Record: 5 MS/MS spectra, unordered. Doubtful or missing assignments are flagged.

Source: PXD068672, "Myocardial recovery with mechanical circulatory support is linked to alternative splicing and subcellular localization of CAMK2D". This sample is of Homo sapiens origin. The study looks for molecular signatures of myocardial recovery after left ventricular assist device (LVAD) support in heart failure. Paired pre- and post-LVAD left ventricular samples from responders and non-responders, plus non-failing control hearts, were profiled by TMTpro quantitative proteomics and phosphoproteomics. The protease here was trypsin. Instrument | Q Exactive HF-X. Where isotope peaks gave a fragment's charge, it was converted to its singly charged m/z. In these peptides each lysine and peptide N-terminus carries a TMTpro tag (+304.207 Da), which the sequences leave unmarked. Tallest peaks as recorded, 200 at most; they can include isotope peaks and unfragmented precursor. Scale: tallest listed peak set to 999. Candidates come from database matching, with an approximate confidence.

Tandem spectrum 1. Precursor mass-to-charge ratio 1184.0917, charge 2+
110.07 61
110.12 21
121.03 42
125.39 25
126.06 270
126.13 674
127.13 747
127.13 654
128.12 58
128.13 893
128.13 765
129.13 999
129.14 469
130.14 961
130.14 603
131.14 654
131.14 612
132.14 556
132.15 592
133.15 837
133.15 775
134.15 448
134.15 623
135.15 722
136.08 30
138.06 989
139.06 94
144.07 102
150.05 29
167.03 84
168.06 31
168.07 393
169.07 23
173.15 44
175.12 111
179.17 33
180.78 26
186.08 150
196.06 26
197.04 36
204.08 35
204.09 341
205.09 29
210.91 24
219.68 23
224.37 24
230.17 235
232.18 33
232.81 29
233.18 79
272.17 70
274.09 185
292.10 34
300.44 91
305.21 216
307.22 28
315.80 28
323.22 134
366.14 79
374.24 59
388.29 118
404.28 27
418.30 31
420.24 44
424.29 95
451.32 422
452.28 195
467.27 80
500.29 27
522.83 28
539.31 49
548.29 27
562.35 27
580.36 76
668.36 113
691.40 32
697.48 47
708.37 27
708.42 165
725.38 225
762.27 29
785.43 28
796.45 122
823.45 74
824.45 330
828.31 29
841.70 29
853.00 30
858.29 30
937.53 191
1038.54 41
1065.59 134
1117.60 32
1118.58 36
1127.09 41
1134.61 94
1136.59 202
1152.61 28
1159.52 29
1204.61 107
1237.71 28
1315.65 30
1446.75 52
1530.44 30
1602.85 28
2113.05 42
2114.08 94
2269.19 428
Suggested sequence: FSEGVLQS[Phospho]PSQDQEK
How sure: strong
Runners-up: FSEGVLQSPS[Phospho]QDQEK (very weak)
Mass error: +1.5 ppm; Protein: 182 kDa tankyrase-1-binding protein (TNKS1BP1, Q9C0C2)
Assigned peaks for the leading candidate:
126.13,reporter
127.13,reporter
127.13,reporter
128.12,reporter
128.13,reporter
128.13,reporter
129.13,reporter
129.14,reporter
130.14,reporter
130.14,reporter
131.14,reporter
131.14,reporter
132.14,reporter
132.15,reporter
133.15,reporter
133.15,reporter
134.15,reporter
134.15,reporter
135.15,reporter
305.21,intact tag
424.29,a1
451.32,y1
452.28,b1
539.31,b2
562.35,y2-H2O
580.36,y2
668.36,b3
691.40,y3-NH3
708.42,y3
725.38,b4
796.45,a5
823.45,y4
824.45,b5
937.53,b6
1038.54,y6
1065.59,b7
1134.61,b8-H3PO4
1204.61,y8-H3PO4
1446.75,b11-H3PO4

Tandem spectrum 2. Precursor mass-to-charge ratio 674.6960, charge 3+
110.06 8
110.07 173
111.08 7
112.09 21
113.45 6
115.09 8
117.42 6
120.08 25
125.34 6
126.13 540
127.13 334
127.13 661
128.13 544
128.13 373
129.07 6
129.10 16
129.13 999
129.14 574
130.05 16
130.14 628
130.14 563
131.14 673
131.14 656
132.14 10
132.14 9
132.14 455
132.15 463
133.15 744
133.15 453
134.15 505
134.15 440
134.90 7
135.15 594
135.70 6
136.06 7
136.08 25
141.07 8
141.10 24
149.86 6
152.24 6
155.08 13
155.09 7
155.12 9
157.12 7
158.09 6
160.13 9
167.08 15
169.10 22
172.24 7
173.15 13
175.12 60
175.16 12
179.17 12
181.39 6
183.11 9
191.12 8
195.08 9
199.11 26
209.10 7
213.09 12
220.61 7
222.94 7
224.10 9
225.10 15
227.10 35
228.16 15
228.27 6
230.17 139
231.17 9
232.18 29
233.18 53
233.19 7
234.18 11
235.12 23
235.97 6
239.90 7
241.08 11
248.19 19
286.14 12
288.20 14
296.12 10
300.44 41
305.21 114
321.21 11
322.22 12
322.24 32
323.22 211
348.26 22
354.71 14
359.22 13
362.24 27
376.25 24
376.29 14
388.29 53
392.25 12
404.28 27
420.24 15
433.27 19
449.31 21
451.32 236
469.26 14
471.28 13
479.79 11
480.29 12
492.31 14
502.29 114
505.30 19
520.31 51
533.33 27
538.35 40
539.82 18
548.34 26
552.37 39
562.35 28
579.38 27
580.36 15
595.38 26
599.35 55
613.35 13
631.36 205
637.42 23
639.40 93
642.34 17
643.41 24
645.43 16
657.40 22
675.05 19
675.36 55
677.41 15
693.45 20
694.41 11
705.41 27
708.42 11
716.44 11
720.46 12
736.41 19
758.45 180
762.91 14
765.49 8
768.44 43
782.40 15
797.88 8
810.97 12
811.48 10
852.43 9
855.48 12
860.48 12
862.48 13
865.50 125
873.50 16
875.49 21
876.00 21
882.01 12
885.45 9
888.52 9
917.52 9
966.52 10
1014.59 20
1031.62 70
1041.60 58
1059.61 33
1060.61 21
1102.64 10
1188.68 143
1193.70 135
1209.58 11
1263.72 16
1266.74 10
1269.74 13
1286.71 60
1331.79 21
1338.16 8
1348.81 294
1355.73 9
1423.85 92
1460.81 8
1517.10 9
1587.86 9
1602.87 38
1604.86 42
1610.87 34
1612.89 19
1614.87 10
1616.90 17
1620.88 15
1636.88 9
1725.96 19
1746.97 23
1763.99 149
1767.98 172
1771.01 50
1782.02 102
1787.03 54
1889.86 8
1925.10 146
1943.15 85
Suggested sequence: SRLDVTT[Phospho]PESTK
How sure: weak
Runners-up: SRLDVT[Phospho]TPESTK (very weak); S[Phospho]RLDVTTPESTK (very weak)
Assigned peaks for the leading candidate:
112.09,immonium R-NH3
126.13,reporter
127.13,reporter
127.13,reporter
128.13,reporter
128.13,reporter
129.13,reporter
129.14,reporter
130.14,reporter
130.14,reporter
131.14,reporter
131.14,reporter
132.14,reporter
132.14,reporter
132.14,reporter
132.15,reporter
133.15,reporter
133.15,reporter
134.15,reporter
134.15,reporter
135.15,reporter
305.21,intact tag
392.25,b1
451.32,y1
479.79,b6-H2O²⁺
480.29,b6-H2O²⁺+i
552.37,y2
639.40,y3
758.45,b4-H2O
768.44,y4
865.50,y5
1059.61,b7-H3PO4
1060.61,b7-H3PO4+i

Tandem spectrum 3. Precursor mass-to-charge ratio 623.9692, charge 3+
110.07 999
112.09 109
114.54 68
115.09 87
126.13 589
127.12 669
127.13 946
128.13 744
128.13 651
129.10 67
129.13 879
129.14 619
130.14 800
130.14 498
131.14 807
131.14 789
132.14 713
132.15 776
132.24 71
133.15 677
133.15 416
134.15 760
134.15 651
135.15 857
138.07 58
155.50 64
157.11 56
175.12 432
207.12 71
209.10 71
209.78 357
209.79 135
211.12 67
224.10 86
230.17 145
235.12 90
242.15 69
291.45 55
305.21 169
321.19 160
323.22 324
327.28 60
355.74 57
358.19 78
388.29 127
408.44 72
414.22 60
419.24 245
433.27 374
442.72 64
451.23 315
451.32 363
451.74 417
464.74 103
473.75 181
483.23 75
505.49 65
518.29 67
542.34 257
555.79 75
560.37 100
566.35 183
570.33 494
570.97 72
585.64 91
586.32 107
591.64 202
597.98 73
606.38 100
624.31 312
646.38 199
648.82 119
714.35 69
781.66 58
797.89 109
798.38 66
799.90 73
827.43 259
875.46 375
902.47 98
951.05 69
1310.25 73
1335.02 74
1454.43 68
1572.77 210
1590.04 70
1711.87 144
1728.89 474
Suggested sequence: QHAADTS[Phospho]EARPFR
How sure: moderate
Runners-up: QHAADT[Phospho]SEARPFR (very weak)
Protein: SPATS2-like protein (SPATS2L, Q9NUQ6)
Assigned peaks for the leading candidate:
110.07,immonium H
112.09,immonium R-NH3
126.13,reporter
127.12,reporter
127.13,reporter
128.13,reporter
128.13,reporter
129.13,reporter
129.14,reporter
130.14,reporter
130.14,reporter
131.14,reporter
131.14,reporter
132.14,reporter
132.15,reporter
133.15,reporter
133.15,reporter
134.15,reporter
134.15,reporter
135.15,reporter
157.11,y1-H2O
175.12,y1
305.21,intact tag
321.19,b3²⁺
414.22,b5²⁺
419.24,y3
433.27,b1
464.74,b6²⁺
542.34,a2
570.33,b2
646.38,y5
827.43,b5

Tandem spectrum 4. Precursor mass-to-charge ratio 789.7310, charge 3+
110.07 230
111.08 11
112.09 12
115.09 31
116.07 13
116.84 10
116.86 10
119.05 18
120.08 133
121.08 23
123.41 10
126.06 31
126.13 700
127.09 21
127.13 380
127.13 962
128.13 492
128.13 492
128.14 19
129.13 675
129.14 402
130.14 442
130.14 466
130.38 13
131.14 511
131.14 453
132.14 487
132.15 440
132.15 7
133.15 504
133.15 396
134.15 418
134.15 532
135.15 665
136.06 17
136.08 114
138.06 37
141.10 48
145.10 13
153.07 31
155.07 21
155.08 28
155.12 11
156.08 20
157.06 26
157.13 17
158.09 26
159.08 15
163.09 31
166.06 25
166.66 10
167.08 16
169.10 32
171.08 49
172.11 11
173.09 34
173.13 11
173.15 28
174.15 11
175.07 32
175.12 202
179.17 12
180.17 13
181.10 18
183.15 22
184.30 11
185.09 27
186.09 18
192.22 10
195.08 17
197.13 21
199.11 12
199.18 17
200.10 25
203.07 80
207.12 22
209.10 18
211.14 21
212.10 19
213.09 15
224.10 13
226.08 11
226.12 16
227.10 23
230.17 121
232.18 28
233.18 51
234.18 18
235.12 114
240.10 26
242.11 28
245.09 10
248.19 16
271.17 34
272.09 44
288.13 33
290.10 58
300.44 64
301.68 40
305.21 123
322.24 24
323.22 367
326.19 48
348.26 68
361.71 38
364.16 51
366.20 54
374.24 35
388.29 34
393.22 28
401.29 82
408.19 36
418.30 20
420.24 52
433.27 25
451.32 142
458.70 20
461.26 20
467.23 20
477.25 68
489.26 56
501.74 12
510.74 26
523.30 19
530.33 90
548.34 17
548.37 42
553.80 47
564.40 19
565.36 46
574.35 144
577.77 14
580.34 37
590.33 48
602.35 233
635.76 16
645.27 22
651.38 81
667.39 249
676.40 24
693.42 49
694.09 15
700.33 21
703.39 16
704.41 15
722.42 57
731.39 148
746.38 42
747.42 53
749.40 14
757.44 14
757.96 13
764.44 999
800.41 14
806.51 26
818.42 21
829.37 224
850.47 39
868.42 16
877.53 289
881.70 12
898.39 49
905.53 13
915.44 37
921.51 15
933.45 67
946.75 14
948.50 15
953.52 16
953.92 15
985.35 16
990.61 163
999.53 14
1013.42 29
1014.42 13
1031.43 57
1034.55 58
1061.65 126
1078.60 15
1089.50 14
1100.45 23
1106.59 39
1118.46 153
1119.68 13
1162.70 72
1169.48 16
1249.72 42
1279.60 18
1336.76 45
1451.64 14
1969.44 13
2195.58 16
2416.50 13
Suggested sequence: DS[Phospho]LESDSSTAIIPHELIR
How sure: very strong
Mass error: +0.9 ppm; Protein: Suppressor of fused homolog (SUFU, Q9UMX1)
Assigned peaks:
110.07,immonium H
111.08,immonium H+i
112.09,immonium R-NH3
126.13,reporter
127.13,reporter
127.13,reporter
128.13,reporter
128.13,reporter
128.14,reporter
129.13,reporter
129.14,reporter
130.14,reporter
130.14,reporter
131.14,reporter
131.14,reporter
132.14,reporter
132.15,reporter
132.15,reporter
133.15,reporter
133.15,reporter
134.15,reporter
134.15,reporter
135.15,reporter
145.10,TA-CO internal
155.08,TA-H2O internal
157.06,SS-H2O internal
158.09,y1-NH3
173.09,TA internal
175.07,SS internal
175.12,y1
183.15,IP-CO internal
203.07,SD internal
207.12,PH-CO internal
211.14,IP internal
235.12,PH internal
271.17,y2-NH3
272.09,SDS-H2O internal
290.10,SDS internal
305.21,intact tag
364.16,PHE internal
401.29,y3
420.24,b1
477.25,IPHE internal
489.26,b2-H3PO4
530.33,y4
590.33,PHELI internal
602.35,b3-H3PO4
667.39,y5
700.33,b3
731.39,b4-H3PO4
747.42,y6-NH3
764.44,y6
818.42,b5-H3PO4
829.37,b4
877.53,y7
898.39,b5-H2O
933.45,b6-H3PO4
990.61,y8
1013.42,b6-H2O
1014.42,b6-H2O+i
1031.43,b6
1061.65,y9
1100.45,b7-H2O
1118.46,b7
1162.70,y10
1249.72,y11
1279.60,b10-H3PO4
1336.76,y12

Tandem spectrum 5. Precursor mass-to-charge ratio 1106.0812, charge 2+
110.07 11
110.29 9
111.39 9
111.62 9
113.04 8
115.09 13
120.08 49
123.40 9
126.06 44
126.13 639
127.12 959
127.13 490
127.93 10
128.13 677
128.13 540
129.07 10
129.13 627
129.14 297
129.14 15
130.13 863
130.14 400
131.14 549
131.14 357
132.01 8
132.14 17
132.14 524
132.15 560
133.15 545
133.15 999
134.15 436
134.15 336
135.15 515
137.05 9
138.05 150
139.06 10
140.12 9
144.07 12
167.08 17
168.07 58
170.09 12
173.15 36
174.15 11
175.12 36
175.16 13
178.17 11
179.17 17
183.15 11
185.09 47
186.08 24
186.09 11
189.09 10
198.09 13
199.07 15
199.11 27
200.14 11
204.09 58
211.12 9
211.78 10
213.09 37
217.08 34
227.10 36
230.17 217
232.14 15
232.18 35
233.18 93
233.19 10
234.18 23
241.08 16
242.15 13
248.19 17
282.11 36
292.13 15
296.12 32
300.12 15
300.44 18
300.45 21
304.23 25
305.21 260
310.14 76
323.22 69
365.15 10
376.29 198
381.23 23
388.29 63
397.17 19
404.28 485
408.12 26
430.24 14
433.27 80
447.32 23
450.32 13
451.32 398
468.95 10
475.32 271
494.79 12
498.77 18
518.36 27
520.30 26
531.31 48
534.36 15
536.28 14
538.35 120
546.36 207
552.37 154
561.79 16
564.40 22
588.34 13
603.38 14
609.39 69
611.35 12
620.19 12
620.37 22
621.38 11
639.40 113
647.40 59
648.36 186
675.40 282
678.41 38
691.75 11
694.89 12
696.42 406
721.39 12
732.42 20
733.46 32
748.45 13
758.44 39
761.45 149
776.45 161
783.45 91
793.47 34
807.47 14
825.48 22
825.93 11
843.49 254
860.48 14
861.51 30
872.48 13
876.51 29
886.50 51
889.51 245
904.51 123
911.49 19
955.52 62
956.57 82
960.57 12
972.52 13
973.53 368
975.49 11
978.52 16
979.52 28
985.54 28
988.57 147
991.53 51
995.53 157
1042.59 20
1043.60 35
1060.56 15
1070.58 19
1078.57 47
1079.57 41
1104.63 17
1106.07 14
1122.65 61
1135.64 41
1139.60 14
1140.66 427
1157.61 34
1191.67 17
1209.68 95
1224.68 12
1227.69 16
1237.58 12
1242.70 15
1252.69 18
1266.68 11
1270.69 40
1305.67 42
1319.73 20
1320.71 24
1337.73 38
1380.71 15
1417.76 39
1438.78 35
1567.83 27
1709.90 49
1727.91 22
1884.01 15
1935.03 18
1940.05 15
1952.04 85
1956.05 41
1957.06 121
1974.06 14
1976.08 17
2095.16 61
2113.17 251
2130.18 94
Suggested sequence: VAAETQS[Phospho]PSLFGSTK
How sure: very strong
Mass error: -0.1 ppm; Protein: Nuclear pore complex protein Nup50 (NUP50, Q9UKX7)
Assigned peaks:
120.08,immonium F
126.13,reporter
127.12,reporter
127.13,reporter
128.13,reporter
128.13,reporter
129.13,reporter
129.14,reporter
129.14,reporter
130.13,reporter
130.14,reporter
131.14,reporter
131.14,reporter
132.14,reporter
132.14,reporter
132.15,reporter
133.15,reporter
133.15,reporter
134.15,reporter
134.15,reporter
135.15,reporter
167.08,PS-H2O internal
185.09,PS internal
189.09,ST internal
292.13,FGS internal
305.21,intact tag
376.29,a1
404.28,b1
447.32,a2
451.32,y1
475.32,b2
518.36,a3
534.36,y2-H2O
546.36,b3
552.37,y2
621.38,y3-H2O
639.40,y3
647.40,a4
675.40,b4
678.41,y4-H2O
696.42,y4
748.45,a5
758.44,b5-H2O
776.45,b5
825.48,y5-H2O
843.49,y5
876.51,a6
886.50,b6-H2O
904.51,b6
956.57,y6
973.53,b7-H3PO4
1043.60,y7
1070.58,b8-H3PO4
1122.65,y8-H2O
1140.66,y8
1157.61,b9-H3PO4
1209.68,y9-H3PO4
1237.58,b9-H2O
1270.69,b10-H3PO4
1337.73,y10-H3PO4
1417.76,b11-H3PO4
1438.78,y11-H3PO4
1567.83,y12-H3PO4
1709.90,y14-H3PO4